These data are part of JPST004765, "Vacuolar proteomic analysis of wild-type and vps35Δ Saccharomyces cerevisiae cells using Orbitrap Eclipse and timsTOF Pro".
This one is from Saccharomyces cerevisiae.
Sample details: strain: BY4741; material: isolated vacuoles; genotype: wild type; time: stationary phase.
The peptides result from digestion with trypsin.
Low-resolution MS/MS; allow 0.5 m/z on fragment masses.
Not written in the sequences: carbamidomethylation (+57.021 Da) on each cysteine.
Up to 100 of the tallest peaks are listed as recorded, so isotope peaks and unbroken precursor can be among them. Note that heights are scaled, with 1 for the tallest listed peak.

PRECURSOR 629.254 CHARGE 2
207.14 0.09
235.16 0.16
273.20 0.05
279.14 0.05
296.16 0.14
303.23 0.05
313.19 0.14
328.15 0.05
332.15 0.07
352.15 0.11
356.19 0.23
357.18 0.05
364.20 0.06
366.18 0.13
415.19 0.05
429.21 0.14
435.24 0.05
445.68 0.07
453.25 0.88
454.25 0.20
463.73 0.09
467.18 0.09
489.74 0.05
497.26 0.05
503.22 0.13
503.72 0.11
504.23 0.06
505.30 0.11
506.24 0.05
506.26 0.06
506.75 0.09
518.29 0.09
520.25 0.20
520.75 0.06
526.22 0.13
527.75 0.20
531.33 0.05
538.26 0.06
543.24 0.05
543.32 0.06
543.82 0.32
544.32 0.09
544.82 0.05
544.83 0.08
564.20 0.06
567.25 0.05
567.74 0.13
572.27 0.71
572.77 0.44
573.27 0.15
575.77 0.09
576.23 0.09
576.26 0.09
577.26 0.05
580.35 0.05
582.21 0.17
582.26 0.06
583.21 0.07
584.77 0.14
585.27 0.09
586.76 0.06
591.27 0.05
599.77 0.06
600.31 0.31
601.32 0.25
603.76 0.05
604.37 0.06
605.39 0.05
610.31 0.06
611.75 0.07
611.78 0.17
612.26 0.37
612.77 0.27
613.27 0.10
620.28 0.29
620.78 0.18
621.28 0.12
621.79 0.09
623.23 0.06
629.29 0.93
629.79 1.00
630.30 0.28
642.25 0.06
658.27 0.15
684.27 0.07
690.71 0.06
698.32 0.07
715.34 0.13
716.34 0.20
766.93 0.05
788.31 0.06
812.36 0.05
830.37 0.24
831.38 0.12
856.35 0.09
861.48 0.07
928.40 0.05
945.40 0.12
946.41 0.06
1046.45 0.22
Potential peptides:
- NPTDDDFPHEA (prob. 99%)
Chemical formula: C53H72N14O22
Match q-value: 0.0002
Source protein: Golgi apparatus membrane protein TVP18 (TVP18, Q04767)
Location: 151-161
Organism: Saccharomyces cerevisiae
Explained peaks:
mz,ion
453.25,y4
572.27,y10 2+
600.31,y5
620.28,prec-H2O 2+
830.37,y7
356.19,y3
1046.45,y9
454.25,y4 isotope
658.27,b6
296.16,b3-NH3
313.19,b3
715.34,y6
526.22,b5-NH3
945.40,y8
831.38,y7 isotope
946.41,y8 isotope
788.31,b7-NH3
543.32,b5
582.26,y5-H2O
435.24,y4-H2O
812.36,y7-H2O
357.18,y3 isotope